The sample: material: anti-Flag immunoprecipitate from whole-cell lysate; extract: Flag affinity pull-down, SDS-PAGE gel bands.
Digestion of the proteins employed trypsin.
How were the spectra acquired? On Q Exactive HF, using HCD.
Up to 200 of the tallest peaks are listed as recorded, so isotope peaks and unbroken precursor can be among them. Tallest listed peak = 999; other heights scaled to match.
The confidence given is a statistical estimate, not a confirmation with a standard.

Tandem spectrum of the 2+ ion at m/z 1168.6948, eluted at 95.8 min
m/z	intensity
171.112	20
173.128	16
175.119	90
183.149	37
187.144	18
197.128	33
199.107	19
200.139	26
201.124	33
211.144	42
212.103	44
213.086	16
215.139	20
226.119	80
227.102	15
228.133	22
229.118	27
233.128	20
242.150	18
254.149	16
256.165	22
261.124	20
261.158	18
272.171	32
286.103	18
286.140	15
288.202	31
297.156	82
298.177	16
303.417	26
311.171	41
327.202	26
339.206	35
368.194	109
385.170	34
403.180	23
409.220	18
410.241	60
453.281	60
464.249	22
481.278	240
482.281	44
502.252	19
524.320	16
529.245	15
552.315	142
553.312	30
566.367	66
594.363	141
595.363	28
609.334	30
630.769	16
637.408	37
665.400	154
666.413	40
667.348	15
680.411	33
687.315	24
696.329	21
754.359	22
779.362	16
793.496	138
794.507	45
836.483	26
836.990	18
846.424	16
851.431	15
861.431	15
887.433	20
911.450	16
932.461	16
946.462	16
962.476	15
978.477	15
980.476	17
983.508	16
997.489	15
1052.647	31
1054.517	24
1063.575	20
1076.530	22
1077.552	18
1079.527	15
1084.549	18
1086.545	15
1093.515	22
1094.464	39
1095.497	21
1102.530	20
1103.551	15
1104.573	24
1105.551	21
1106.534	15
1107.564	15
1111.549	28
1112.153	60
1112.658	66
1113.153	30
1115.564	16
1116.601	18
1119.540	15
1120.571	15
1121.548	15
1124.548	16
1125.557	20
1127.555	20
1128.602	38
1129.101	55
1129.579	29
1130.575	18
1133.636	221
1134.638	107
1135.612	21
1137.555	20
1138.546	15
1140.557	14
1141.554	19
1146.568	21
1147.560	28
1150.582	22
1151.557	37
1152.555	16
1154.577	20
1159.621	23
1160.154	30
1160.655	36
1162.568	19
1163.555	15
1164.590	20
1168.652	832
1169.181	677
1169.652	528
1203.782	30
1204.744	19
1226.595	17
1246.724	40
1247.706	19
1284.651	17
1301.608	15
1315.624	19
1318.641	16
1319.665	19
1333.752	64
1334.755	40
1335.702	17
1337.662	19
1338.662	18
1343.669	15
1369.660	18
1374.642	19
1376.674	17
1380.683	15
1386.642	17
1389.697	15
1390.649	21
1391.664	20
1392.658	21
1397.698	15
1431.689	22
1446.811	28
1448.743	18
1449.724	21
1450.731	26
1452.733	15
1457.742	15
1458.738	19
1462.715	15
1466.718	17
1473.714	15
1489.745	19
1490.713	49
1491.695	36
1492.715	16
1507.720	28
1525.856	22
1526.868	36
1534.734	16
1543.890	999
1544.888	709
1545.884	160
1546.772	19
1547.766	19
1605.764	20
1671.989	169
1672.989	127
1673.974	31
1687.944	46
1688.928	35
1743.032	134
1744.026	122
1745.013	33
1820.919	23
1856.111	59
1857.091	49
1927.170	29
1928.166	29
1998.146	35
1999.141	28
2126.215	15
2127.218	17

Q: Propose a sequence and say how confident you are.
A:
1. IPQAALAKPISIPTNLVSLFSR	near certain, 99%

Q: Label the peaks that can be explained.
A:
175.12 y1
409.22 y3
609.33 y5
1133.64 y10
1246.72 y11
1333.75 y12
1543.89 y14
1671.99 y15
836.48 y15(2+)
1743.03 y16
1856.11 y17
1927.17 y18
2126.22 y20
1112.15 y21(2+)
211.14 b2
339.21 b3
410.24 b4
481.28 b5
594.36 b6
665.40 b7
793.50 b8
1116.60 y10-17
1525.86 y14-18
1526.87 y14-17
464.25 b5-17
183.15 a2
453.28 a5
566.37 a6
637.41 a7
171.11 internal PT-28
173.13 internal IS-28
199.11 internal PT
200.14 internal AK
201.12 internal IS
226.12 internal PQ
228.13 internal NL
256.17 internal AAL
297.16 internal PQA
298.18 internal PIS
327.20 internal NLV
368.19 internal PQAA
552.32 internal PQAALA
482.28 b5 isotope
595.36 b6 isotope
836.99 y15(2+) isotope
1112.66 y21(2+) isotope
1113.15 y21(2+) 2nd isotope
1134.64 y10 isotope
1334.76 y12 isotope
1544.89 y14 isotope
1545.88 y14 2nd isotope
1672.99 y15 isotope
1744.03 y16 isotope
1928.17 y18 isotope
2127.22 y20 isotope

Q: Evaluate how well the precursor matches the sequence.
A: From the calculated m/z, 1168.6887, an error of +5.3 ppm follows.

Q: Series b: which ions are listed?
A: b2, b3, b4, b5, b6, b7 and b8.